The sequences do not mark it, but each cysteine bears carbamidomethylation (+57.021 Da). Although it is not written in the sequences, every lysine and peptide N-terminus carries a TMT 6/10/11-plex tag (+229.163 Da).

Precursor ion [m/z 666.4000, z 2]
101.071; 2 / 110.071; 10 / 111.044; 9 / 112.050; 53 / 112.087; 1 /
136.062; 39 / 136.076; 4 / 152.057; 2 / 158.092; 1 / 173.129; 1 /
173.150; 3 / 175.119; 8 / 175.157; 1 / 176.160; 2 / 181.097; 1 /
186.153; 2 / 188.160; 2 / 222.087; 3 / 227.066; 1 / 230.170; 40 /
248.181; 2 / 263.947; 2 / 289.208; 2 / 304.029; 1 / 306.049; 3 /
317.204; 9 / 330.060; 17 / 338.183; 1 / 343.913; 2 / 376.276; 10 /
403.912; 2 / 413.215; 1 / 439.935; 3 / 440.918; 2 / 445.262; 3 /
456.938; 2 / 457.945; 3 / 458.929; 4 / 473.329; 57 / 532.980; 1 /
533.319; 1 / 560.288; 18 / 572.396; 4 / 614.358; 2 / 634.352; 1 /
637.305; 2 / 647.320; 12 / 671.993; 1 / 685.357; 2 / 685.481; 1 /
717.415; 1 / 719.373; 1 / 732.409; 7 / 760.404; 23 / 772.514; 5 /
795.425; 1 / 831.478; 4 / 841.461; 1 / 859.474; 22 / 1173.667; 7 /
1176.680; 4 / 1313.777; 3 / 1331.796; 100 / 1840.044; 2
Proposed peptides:
1) SQDSLVPK	0.99
Modifications: only the fixed ones
Molecular formula: C53[13C]8H104N12[15N]2O18
Monoisotopic mass: 1330.7862 Da
Error: -0.6 ppm
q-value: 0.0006
Organism: Homo sapiens
Peak labels:
101.071; 2 = immonium Q / 110.071; 10 = unassigned / 111.044; 9 = unassigned / 112.050; 53 = unassigned / 112.087; 1 = unassigned /
136.062; 39 = unassigned / 136.076; 4 = unassigned / 152.057; 2 = unassigned / 158.092; 1 = unassigned / 173.129; 1 = unassigned /
173.150; 3 = unassigned / 175.119; 8 = unassigned / 175.157; 1 = unassigned / 176.160; 2 = unassigned / 181.097; 1 = unassigned /
186.153; 2 = unassigned / 188.160; 2 = unassigned / 222.087; 3 = unassigned / 227.066; 1 = unassigned / 230.170; 40 = tag ion /
248.181; 2 = unassigned / 263.947; 2 = unassigned / 289.208; 2 = a1 / 304.029; 1 = unassigned / 306.049; 3 = unassigned /
317.204; 9 = b1 / 330.060; 17 = unassigned / 338.183; 1 = unassigned / 343.913; 2 = unassigned / 376.276; 10 = y1 /
403.912; 2 = unassigned / 413.215; 1 = unassigned / 439.935; 3 = unassigned / 440.918; 2 = unassigned / 445.262; 3 = b2 /
456.938; 2 = unassigned / 457.945; 3 = unassigned / 458.929; 4 = unassigned / 473.329; 57 = y2 / 532.980; 1 = unassigned /
533.319; 1 = unassigned / 560.288; 18 = b3 / 572.396; 4 = y3 / 614.358; 2 = unassigned / 634.352; 1 = unassigned /
637.305; 2 = unassigned / 647.320; 12 = b4 / 671.993; 1 = unassigned / 685.357; 2 = unassigned / 685.481; 1 = y4 /
717.415; 1 = unassigned / 719.373; 1 = unassigned / 732.409; 7 = a5 / 760.404; 23 = b5 / 772.514; 5 = y5 /
795.425; 1 = unassigned / 831.478; 4 = a6 / 841.461; 1 = b6-H2O / 859.474; 22 = b6 / 1173.667; 7 = unassigned /
1176.680; 4 = unassigned / 1313.777; 3 = unassigned / 1331.796; 100 = precursor / 1840.044; 2 = unassigned

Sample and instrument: The analysed material came from Homo sapiens. Conditions of this sample: material: esophageal biopsy; multiplexed: Barrett's esophagus, paired adjacent normal and non-Barrett's control biopsies. Proteolysis was carried out with trypsin. Data were collected on Q Exactive HF-X. Fragments with a clear isotope pattern were recalculated as singly charged ions.